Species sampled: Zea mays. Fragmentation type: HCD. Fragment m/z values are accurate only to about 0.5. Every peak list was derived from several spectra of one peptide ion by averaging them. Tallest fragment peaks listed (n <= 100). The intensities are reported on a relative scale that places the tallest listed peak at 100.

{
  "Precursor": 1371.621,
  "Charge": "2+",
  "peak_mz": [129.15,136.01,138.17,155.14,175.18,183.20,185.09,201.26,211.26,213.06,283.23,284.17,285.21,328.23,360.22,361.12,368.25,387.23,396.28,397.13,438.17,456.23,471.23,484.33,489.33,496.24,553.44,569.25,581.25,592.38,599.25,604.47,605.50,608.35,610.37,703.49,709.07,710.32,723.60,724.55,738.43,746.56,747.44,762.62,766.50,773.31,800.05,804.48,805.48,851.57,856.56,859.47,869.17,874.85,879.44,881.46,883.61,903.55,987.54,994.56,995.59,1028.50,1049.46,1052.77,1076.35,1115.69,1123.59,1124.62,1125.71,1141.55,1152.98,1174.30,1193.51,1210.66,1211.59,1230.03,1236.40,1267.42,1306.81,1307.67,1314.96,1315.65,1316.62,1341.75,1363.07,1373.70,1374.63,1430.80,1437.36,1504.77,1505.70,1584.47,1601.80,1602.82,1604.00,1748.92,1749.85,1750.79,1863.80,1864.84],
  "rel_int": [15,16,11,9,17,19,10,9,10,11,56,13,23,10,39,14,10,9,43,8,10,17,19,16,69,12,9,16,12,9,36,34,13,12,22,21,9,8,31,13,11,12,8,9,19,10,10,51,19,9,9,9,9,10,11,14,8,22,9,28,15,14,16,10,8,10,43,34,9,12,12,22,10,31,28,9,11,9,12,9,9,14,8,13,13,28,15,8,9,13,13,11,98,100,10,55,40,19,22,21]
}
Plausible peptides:
#1 LPGQPDDGVDFPMYSGYVTVDEGAGR [0.99]
Chemical formula: C120H176N30O42S | Calculated mass: 2741.2279 Da | Intensity explained: 59% | Bond coverage: 18 of 25 | Residues the ladder does not order: L1-P2, G3-Q4, P5-D6, G8-V9, G16-Y17, G23-G25
Annotated peaks: 1602.82 y15 iso1 | 1601.80 y15 | 489.33 y5 | 1748.92 y16 | 804.48 y8 | 1123.59 y11 | 396.28 b4 | 1749.85 y16 iso1 | 360.22 y4 | 604.47 y6 | 1124.62 y11 iso1 | 1210.66 y12 | 723.60 b7 | 1373.70 y13 | 994.56 b10 | 1211.59 y12 iso1 | 285.21 y3-H2O | 1863.80 y17 | 1174.30 y22 2+ | 903.55 y9 | 1864.84 y17 iso1 | 703.49 y7 | 183.20 a2 | 805.48 y8 iso1 | 175.18 y1 | 136.01 immonium Y | 1374.63 y13 iso1 | 995.59 b10 iso1 | 1504.77 y14 | 605.50 y6 iso1 | 724.55 b7 iso1 | 1505.70 y14 iso1 | 608.35 b6 | 1141.55 b11 | 879.44 b9 | 211.26 b2 | 368.25 a4 | 851.57 a9 | 397.13 b4 iso1